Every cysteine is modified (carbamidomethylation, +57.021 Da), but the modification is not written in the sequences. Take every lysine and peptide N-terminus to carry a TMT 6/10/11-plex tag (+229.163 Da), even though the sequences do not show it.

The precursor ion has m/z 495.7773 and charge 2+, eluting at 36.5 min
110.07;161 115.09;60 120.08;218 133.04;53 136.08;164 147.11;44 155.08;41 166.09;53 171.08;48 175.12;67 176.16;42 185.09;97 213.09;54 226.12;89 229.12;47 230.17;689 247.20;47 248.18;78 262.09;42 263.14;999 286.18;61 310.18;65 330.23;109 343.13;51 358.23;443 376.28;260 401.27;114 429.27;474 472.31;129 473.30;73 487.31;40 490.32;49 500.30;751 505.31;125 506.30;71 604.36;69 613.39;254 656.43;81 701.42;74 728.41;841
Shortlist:
#1 QAALDPF 98%
Modified residues: only the fixed ones
Elemental formula: C43[13C]4H72N9[15N]O13
Calculated monoisotopic mass: 989.5385 Da
Mass error: +1.6 ppm
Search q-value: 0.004
Organism: Homo sapiens
Observed mass: 989.540 Da
Termini: one end was not made by the enzyme
Stretches of unproven order: none
Ion assignments:
110.07;161 [?] 115.09;60 [?] 120.08;218 [immonium F] 133.04;53 [?] 136.08;164 [?] 147.11;44 [?] 155.08;41 [?] 166.09;53 [y1] 171.08;48 [?] 175.12;67 [?] 176.16;42 [?] 185.09;97 [DP-CO internal] 213.09;54 [DP internal] 226.12;89 [?] 229.12;47 [LD internal] 230.17;689 [whole tag] 247.20;47 [?] 248.18;78 [?] 262.09;42 [?] 263.14;999 [y2] 286.18;61 [?] 310.18;65 [?] 330.23;109 [a1] 343.13;51 [?] 358.23;443 [b1] 376.28;260 [?] 401.27;114 [a2] 429.27;474 [b2] 472.31;129 [a3] 473.30;73 [?] 487.31;40 [?] 490.32;49 [?] 500.30;751 [b3] 505.31;125 [?] 506.30;71 [?] 604.36;69 [?] 613.39;254 [b4] 656.43;81 [?] 701.42;74 [?] 728.41;841 [b5]

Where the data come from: Origin (species): Homo sapiens. Protease for the digest: trypsin. MS instrument: Orbitrap Exploris 480 | fragmentation: HCD.